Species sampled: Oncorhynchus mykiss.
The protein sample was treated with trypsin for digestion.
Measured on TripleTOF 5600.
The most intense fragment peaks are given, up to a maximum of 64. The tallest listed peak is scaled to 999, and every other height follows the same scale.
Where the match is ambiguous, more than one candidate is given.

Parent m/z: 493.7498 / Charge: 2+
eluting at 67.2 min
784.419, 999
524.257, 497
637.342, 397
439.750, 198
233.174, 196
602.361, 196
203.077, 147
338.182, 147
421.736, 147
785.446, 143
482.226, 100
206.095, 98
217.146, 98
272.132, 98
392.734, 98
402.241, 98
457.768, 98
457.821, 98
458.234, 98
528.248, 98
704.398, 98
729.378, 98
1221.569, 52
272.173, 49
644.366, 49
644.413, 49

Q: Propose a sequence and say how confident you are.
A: AMFIWYR
Match probability: 99%

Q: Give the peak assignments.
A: 338.182 = y2 | 458.234 = y6++ | 524.257 = y3 | 637.342 = y4 | 784.419 = y5

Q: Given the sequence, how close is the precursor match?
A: Using the theoretical m/z of 493.7495, one obtains an error of +0.7 ppm.

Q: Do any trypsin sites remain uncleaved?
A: No, none.